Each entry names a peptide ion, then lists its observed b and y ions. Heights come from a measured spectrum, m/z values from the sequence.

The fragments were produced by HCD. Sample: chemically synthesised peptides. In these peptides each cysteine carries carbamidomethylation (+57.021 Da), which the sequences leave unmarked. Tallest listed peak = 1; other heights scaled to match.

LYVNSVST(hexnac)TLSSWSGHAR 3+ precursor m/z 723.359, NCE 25
175.119/0.130 = y1+
246.156/0.040 = y2+
277.155/1.000 = b2+
376.223/0.220 = b3+
383.215/0.040 = y3+
440.236/0.120 = y4+
490.266/0.050 = b4+
500.752/0.030 = y9++
527.268/0.220 = y5+
577.298/0.130 = b5+
676.366/0.130 = b6+
713.348/0.200 = y6+
746.855/0.140 = y12++
763.398/0.040 = b7+
796.389/0.230 = y13++
800.380/0.220 = y7+
887.412/0.430 = y8+
896.927/0.060 = y15++
946.461/0.180 = y16++
1000.496/0.170 = y9+
1101.544/0.190 = y10+

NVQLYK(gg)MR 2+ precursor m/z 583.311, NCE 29
175.119/0.130 = y1+
214.119/0.240 = b2+
306.159/0.100 = y2+
342.177/0.320 = b3+
356.184/0.030 = y4++
455.261/0.040 = b4+
476.755/0.040 = y6++
526.289/0.080 = y7++
548.297/0.180 = y3+
711.361/0.670 = y4+
824.445/0.710 = y5+
952.503/1.000 = y6+

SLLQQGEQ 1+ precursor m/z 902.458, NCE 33
147.076/0.732 = y1+
201.123/1.000 = b2+
276.119/0.186 = y2+
314.207/0.732 = b3+
333.140/0.175 = y3+
442.266/0.464 = b4+
461.199/0.794 = y4+
570.325/0.289 = b5+
589.258/0.258 = y5+
627.346/0.175 = b6+
702.342/0.124 = y6+
756.389/0.093 = b7+